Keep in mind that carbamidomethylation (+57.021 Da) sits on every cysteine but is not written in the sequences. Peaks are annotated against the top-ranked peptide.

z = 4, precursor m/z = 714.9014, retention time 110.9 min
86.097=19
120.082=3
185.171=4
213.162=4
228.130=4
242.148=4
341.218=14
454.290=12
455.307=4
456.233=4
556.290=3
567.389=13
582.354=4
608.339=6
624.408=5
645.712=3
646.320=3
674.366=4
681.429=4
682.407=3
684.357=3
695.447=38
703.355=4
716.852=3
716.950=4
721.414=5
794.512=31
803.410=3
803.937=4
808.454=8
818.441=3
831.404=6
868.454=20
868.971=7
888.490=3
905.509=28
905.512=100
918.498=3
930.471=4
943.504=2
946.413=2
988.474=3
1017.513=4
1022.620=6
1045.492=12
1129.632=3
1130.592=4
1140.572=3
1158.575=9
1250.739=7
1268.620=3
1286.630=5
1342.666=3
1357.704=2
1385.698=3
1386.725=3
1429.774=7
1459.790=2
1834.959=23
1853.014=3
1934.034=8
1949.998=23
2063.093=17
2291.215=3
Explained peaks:
mz,ion
695.45,b7
794.51,b8
905.51,y8
1834.96,y16
1950.00,y17
868.45,y15^2
86.10,Imm-L/I
2063.09,y18
341.22,b3
567.39,b5
808.45,y7
1250.74,b12
608.34,y5
1022.62,b10
624.41,b6
721.41,y6
213.16,b2
803.94,y14^2
242.15,int(QI)
120.08,Imm-F
646.32,int(PSIYNA)
888.49,y8-17
918.50,b17-17^2
1853.01,b17
1459.79,y13
Sequences that fit:
1. IVQIIGAVIDVEFPRDSVPSIYNALK (prob. 0.99)
Molecular formula: C132H214N32O38
Mass error: -1.1 ppm
Share of listed intensity explained: 53%
Cleavages seen: 16 of 25
Source protein: ATP synthase subunit beta (atpD, C3K1E6)
Location: 6-31
Order taken from the database: I1-V2, P14-S17, Y22-K26

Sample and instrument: Derived from Pseudomonas fluorescens. Digest: trypsin. Run on TripleTOF 6600.